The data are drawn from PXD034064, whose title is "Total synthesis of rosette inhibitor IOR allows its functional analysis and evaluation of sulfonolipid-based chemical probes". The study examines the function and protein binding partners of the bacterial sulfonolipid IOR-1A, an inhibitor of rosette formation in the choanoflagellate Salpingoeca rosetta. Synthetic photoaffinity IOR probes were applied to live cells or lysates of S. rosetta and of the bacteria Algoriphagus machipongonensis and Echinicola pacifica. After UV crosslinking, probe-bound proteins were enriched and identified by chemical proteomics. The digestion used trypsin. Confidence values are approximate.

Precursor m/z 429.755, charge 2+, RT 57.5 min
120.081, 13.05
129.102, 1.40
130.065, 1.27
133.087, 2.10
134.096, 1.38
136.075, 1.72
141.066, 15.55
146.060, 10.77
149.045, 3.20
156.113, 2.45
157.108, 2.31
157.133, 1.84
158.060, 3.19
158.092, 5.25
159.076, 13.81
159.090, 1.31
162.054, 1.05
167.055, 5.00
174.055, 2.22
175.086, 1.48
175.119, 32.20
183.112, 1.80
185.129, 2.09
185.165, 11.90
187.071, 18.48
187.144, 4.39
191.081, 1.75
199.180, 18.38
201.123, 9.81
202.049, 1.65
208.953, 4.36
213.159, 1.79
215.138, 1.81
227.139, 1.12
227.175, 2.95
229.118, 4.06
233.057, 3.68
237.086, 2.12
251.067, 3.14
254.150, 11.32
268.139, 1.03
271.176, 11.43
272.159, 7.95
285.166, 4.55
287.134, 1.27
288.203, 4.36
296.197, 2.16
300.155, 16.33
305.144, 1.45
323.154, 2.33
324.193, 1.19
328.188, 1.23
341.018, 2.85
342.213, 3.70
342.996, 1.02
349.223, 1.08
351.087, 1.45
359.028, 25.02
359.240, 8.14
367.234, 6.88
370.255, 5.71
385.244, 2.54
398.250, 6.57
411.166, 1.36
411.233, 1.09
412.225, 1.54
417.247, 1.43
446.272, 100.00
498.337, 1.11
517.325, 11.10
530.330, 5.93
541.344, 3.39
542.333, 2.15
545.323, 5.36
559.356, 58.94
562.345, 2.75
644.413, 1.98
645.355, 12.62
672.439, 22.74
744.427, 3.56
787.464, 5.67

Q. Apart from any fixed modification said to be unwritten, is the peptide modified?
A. None.

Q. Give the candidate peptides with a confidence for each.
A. ADLISALR
ID confidence: very strong
Lower-ranked matches: none found

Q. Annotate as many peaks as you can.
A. [(157.108, "y1-H2O"), (157.133, "int AL-CO"), (158.092, "y1-NH3"), (159.076, "a2"), (175.119, "y1"), (183.112, "int IS-H2O"), (185.129, "int AL"), (187.071, "b2"), (199.180, "int LI-CO"), (201.123, "int IS"), (227.175, "int LI"), (229.118, "int DL"), (271.176, "y2-NH3"), (272.159, "a3"), (288.203, "y2"), (300.155, "b3"), (342.213, "y3-NH3"), (359.240, "y3"), (385.244, "int LISA"), (446.272, "y4"), (541.344, "y5-H2O"), (542.333, "y5-NH3"), (559.356, "y5"), (672.439, "y6"), (787.464, "y7")]